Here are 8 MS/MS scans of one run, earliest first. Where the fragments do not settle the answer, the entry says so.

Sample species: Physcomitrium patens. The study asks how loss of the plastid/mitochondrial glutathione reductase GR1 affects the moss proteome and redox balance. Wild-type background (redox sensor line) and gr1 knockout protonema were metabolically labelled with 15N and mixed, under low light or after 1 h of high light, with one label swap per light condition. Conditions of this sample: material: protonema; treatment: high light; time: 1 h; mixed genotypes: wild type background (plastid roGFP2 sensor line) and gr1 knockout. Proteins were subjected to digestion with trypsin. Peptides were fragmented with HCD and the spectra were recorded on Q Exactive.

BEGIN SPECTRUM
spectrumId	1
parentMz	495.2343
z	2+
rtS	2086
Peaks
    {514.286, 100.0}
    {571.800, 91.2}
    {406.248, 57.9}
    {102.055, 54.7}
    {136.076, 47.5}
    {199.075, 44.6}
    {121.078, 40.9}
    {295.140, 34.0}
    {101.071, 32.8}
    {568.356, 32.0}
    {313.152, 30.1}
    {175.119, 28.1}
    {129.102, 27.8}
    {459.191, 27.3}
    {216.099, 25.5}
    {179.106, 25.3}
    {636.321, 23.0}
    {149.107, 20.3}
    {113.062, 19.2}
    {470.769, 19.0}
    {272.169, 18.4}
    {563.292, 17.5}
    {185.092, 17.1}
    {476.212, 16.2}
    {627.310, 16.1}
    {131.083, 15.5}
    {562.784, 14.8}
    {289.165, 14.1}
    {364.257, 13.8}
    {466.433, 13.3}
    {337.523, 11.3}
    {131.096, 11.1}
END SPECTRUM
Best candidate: unidentified
Neutral mass: 988.454 Da

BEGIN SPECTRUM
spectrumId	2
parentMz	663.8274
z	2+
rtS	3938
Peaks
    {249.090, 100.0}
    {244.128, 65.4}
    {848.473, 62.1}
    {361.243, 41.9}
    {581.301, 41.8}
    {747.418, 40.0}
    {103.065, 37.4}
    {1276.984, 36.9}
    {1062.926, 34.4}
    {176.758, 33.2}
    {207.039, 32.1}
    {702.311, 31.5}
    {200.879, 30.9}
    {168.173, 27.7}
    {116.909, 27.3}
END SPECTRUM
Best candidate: M[+15.9949]TETTTGEVTLK - 90%
Calculated mass: 1325.6384 Da
Precursor error: +1.4 ppm
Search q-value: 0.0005
Neutral mass: 1325.640 Da
Stretches of unproven order: M1-T2, E3-T4, T6-V9, T10-K12
Labelled peaks: 361.24: y3 | 747.42: y7 | 848.47: y8 | 249.09: b2 | 581.30: y11-H2O^2

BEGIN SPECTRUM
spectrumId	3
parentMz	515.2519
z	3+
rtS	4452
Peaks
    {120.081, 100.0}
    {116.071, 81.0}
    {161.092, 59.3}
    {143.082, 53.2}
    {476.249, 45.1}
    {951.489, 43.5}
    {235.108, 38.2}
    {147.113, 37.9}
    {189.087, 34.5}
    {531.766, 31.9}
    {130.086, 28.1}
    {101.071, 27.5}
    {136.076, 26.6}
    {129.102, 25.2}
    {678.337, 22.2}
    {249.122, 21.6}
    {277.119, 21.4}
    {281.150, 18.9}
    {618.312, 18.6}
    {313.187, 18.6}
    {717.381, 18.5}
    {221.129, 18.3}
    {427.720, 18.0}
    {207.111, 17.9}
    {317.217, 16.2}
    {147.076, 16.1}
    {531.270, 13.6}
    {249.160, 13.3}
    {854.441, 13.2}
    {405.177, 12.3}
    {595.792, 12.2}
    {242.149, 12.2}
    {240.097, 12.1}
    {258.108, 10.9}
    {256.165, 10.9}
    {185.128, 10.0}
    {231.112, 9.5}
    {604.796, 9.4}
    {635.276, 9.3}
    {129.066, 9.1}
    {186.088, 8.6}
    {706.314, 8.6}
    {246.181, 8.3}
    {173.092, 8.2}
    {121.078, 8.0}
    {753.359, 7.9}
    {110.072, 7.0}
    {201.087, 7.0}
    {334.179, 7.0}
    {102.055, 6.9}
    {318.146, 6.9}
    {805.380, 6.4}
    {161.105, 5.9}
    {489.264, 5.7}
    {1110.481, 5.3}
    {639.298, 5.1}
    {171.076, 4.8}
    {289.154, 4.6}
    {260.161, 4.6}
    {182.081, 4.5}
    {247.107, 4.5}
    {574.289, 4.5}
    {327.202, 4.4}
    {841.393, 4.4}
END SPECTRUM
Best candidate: STFEQPHVEGDAVK - 99%
Calculated mass: 1542.7314 Da
Precursor error: +1.6 ppm
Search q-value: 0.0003
Neutral mass: 1542.734 Da
Stretches of unproven order: S1-T2, E4-Q5, G10-D11
Labelled peaks: 147.11: y1 | 246.18: y2 | 317.22: y3 | 489.26: y5 | 618.31: y6 | 717.38: y7 | 854.44: y8 | 427.72: y8^2 | 951.49: y9 | 476.25: y9^2 | 604.80: y11^2 | 678.34: y12^2 | 189.09: b2 | 129.10: y1-H2O | 130.09: y1-NH3 | 531.27: y10-H2O^2 | 531.77: y10-NH3^2 | 595.79: y11-H2O^2 | 171.08: b2-H2O | 318.15: b3-H2O | 405.18: b7-H2O^2 | 161.09: a2 | 221.13: TF-CO internal | 231.11: TF-H2O internal | 240.10: EQ-H2O internal | 249.12: TF internal | 258.11: EQ internal | 277.12: FE internal | 635.28: PHVEGD internal | 101.07: imm Q | 102.06: imm E | 110.07: imm H | 120.08: imm F

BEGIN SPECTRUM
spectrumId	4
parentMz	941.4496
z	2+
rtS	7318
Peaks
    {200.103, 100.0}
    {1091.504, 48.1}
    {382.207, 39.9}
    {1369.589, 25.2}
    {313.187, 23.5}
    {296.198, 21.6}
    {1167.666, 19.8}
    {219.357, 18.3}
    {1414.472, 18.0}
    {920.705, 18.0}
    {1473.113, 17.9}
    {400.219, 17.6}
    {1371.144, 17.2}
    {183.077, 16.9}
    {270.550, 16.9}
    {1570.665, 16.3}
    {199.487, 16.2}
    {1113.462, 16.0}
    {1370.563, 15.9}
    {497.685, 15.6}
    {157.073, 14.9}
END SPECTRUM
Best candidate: AQISIYDPQVTEDQM[+15.9949]K - 90%
Calculated mass: 1880.8826 Da
Precursor error: +1.1 ppm
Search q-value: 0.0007
Neutral mass: 1880.885 Da
Stretches of unproven order: A1-Q2, Y6-D7, P8-K16
Labelled peaks: 1091.50: y9 | 1369.59: y11 | 200.10: b2 | 313.19: b3 | 400.22: b4 | 183.08: b2-NH3 | 382.21: b4-H2O

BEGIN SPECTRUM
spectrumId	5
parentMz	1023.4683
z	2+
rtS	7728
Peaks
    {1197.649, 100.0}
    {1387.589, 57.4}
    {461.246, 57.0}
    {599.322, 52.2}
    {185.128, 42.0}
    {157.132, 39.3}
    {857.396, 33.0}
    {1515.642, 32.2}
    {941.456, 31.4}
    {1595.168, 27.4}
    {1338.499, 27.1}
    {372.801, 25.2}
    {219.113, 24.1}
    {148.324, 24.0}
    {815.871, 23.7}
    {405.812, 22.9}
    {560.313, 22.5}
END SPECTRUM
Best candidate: AFNPTQSEETYSMVTANR - 90%
Calculated mass: 2044.9160 Da
Precursor error: +2.9 ppm
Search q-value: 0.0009
Neutral mass: 2044.922 Da
Stretches of unproven order: A1-F2, P4-Q6, S7-T10, Y11-M13, T15-R18
Labelled peaks: 461.25: y4 | 560.31: y5 | 941.46: y8 | 1387.59: y12 | 857.40: y15^2 | 219.11: b2

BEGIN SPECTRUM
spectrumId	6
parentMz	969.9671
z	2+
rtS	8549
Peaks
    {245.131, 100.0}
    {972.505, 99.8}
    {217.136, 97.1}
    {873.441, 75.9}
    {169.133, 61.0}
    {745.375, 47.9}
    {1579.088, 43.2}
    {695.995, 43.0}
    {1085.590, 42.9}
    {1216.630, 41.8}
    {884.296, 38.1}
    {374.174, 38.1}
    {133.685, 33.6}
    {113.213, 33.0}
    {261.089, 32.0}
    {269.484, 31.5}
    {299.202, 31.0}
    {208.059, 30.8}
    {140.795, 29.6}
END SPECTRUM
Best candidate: LMEYGEMLVQEQQNVK - 90%
Calculated mass: 1937.9227 Da
Precursor error: -1.6 ppm
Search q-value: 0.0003
Neutral mass: 1937.920 Da
Stretches of unproven order: L1-M2, Y4-E6, E11-K16
Labelled peaks: 745.38: y6 | 873.44: y7 | 972.51: y8 | 1085.59: y9 | 1216.63: y10 | 245.13: b2 | 374.17: b3 | 217.14: a2 | 261.09: ME internal

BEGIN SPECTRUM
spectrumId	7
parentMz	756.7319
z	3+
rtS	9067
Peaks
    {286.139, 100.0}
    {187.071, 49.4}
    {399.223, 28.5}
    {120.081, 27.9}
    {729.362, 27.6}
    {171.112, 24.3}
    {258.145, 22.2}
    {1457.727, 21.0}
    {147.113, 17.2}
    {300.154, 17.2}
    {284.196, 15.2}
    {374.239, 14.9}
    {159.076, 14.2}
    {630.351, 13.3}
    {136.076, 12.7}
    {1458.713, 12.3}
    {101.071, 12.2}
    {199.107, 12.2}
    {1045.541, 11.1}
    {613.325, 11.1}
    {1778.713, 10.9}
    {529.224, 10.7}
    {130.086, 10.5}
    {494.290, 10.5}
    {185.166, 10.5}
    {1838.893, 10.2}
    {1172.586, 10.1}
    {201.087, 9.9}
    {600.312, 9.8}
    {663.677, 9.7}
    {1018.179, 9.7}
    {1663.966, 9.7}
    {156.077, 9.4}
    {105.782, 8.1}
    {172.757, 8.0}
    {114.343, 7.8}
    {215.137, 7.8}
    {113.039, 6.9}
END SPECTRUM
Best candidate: DAVIVAELPTSQDDAIQQVQK - 90%
Calculated mass: 2267.1645 Da
Precursor error: +4.1 ppm
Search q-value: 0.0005
Neutral mass: 2267.174 Da
Stretches of unproven order: D1-A2, V5-L8, P9-S11, Q12-I16, V19-Q20
Labelled peaks: 147.11: y1 | 374.24: y3 | 630.35: y5 | 1172.59: y10 | 1457.73: y13 | 729.36: y13^2 | 187.07: b2 | 286.14: b3 | 399.22: b4 | 130.09: y1-NH3 | 613.33: y5-NH3 | 159.08: a2 | 258.15: a3 | 171.11: AV internal | 199.11: PT internal | 201.09: AE internal | 284.20: AVI internal | 300.15: VAE internal | 529.22: PTSQD internal | 101.07: imm Q

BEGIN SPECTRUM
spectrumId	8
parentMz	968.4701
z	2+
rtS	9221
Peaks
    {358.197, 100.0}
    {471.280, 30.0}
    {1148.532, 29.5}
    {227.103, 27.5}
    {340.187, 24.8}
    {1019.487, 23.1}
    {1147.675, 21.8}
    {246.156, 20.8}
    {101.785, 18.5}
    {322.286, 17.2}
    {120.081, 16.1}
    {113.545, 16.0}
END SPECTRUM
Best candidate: [+42.0106]-TTLLETSEEEPTM[+15.9949]AVAR - 90%
Calculated mass: 1934.9143 Da
Precursor error: +5.9 ppm
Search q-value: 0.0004
Neutral mass: 1934.926 Da
Stretches of unproven order: T1-L3, E5-S7, E9-V15, A16-R17
Labelled peaks: 246.16: y2 | 1019.49: y9 | 1148.53: y10 | 358.20: b3 | 471.28: b4 | 227.10: b2-H2O | 340.19: b3-H2O